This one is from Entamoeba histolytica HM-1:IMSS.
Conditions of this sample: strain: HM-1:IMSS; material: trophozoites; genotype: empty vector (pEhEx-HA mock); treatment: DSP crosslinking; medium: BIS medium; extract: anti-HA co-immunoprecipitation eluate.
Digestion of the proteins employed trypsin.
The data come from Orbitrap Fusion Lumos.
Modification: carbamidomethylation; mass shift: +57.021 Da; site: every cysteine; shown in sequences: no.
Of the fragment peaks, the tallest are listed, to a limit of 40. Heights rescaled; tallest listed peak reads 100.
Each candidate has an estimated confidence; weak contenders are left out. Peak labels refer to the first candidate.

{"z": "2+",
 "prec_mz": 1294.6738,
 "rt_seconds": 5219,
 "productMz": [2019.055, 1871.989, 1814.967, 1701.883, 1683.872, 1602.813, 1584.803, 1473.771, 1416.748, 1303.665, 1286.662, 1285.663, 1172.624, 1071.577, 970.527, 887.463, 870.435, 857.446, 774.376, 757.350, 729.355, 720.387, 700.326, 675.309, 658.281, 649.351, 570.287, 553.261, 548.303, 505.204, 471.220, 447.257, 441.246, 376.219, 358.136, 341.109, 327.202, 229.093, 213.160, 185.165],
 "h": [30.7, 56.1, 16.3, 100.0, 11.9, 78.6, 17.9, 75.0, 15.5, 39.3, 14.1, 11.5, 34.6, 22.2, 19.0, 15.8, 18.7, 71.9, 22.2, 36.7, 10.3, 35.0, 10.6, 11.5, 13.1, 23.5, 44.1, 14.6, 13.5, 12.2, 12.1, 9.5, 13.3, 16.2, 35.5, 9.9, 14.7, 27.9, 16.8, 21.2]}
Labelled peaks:
376.22: y3
447.26: y4
548.30: y5
649.35: y6
720.39: y7
857.45: y8
970.53: y9
1071.58: y10
1172.62: y11
1303.67: y12
1416.75: y13
1473.77: y14
1602.81: y15
1701.88: y16
1814.97: y17
1871.99: y18
2019.06: y19
213.16: b2
327.20: b3
441.25: b4
570.29: b5
774.38: b7
887.46: b8
1584.80: y15-H2O
1683.87: y16-H2O
553.26: b5-NH3
700.33: b6-NH3
757.35: b7-NH3
870.44: b8-NH3
185.17: a2
229.09: int NN
358.14: int NNE
471.22: int INNE
505.20: int NNEF
Call: VINNEFGIVEGLMTTIHATTATQK 99%
Modified residues: none | Intensity explained: 93% | Cleavages seen: 20 of 23 | Protein's organism: Entamoeba histolytica | Order not fixed by the main ion series: V1-I2, T22-K24